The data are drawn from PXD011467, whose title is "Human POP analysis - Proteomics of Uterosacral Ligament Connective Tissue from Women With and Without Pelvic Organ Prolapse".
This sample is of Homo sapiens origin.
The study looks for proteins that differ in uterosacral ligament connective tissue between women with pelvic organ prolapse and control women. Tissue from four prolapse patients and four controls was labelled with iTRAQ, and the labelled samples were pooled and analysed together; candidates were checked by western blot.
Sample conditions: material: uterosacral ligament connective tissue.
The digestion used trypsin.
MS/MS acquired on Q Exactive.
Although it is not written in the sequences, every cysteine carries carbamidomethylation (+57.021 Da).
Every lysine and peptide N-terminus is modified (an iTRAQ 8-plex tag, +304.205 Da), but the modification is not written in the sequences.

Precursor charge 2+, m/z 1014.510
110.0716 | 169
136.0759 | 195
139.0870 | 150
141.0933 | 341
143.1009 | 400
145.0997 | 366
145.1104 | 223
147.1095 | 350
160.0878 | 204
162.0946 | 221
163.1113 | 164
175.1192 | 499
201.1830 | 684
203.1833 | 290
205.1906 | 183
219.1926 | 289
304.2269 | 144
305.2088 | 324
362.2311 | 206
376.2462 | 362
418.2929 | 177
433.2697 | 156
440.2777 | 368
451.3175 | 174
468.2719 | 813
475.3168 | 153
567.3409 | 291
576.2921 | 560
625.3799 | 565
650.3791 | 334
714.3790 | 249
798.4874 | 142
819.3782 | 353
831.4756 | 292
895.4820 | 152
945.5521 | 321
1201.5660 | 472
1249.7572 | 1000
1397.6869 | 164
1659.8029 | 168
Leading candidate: YVM(ox)LPVADQDQCIR (confidence 99%)
Mods: oxidation on M3
Molecular formula: C80[13C]7H142N23[15N]O27S2
Explained intensity: 34%
Bond coverage: 7 of 13
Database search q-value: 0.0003
Protein: Haptoglobin (HP, P00738)
Species: Homo sapiens
Neutral mass: 2027.005 Da
Fragment ions: {"468.27": "b1+", "576.29": "y4+", "175.12": "y1+", "1201.57": "y10+", "440.28": "a1+", "819.38": "y6+", "650.38": "b3-CH4SO+", "567.34": "b2+", "714.38": "b3+", "136.08": "imm. Y", "1397.69": "y12-CH4SO+"}